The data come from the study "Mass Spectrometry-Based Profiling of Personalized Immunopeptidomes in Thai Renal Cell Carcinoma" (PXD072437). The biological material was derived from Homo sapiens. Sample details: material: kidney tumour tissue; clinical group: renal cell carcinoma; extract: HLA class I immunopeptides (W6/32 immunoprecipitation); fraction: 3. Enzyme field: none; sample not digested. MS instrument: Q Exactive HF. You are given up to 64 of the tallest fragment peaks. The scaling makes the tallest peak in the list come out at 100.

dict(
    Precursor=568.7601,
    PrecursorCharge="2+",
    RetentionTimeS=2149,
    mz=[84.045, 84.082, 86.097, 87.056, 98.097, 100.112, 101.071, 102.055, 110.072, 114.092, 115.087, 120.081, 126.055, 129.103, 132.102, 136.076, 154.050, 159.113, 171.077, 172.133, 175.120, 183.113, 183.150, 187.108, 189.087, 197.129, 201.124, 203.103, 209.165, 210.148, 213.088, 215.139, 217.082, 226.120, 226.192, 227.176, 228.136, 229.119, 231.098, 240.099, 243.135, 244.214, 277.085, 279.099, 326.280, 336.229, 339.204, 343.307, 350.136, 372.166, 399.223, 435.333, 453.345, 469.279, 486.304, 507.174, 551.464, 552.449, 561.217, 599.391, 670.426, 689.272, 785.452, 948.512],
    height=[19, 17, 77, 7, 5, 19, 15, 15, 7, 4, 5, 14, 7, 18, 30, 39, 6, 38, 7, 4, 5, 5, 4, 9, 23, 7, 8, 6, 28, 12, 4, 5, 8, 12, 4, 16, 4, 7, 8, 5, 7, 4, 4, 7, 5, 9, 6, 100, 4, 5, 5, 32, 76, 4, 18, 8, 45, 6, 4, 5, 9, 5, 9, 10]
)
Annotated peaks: 132.102 y1+, 231.098 b2+, 507.174 b4+, 114.092 y1-H2O+, 243.135 y2-H2O+, 213.088 b2-H2O+, 203.103 a2+, 84.045 imm(E-H2O), 86.097 imm(L/I), 101.071 imm(Q), 102.055 imm(E)
Peptide candidates: {"TEEM(+15.99)LQQEL": "90%"}
Calculated mass: 1135.5067 Da; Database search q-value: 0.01; Neutral mass: 1135.506 Da; Residues the ladder does not order: T1-E2, E3-M4, L5-E8